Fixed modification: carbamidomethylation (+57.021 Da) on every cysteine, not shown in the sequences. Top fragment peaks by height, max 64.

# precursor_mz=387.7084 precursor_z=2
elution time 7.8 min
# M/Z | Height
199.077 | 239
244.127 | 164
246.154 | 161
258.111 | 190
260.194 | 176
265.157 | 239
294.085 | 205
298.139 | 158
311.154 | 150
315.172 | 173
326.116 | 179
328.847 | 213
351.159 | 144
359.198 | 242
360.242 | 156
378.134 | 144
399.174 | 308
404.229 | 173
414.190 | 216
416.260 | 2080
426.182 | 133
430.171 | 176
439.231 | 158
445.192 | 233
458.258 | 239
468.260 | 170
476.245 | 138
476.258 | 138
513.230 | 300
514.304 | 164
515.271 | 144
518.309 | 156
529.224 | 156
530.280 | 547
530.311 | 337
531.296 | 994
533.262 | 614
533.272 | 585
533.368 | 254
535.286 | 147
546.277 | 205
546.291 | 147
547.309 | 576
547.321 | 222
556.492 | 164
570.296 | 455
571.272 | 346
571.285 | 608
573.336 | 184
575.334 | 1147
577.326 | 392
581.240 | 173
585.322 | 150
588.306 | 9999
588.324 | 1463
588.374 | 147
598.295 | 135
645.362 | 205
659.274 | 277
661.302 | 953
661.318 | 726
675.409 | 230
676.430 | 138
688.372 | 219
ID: SVGDGIAR (fairly confident)
Molecular formula: C31H55N11O12
Intensity explained: 44%
Bond coverage: 4 of 7
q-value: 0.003
Protein: ATP synthase subunit alpha (atpA, Q9A2V7)
Protein positions: 33-40
Taxon: Caulobacter vibrioides
Observed mass: 773.402 Da
Residues whose order the peaks leave open: S1-V2, G5-I6, A7-R8
Peak assignments: b3 244.127, y2 246.154, y4 416.260, y6-H2O 570.296, y6-NH3 571.285, y6 588.306

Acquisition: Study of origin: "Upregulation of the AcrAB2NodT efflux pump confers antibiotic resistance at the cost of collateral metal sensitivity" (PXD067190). Organism: Caulobacter vibrioides. The study asks what physiological cost comes from constitutive upregulation of the AcrAB2NodT efflux pump in a Caulobacter vibrioides tipR deletion mutant, which is sensitive to copper and other transition metals. Whole-cell proteomes of exponential-phase cultures, treated with copper for one hour, were analysed by LC-MS/MS. Conditions of this sample: material: whole cells (total protein fraction). Digested with trypsin. Instrument: timsTOF Pro.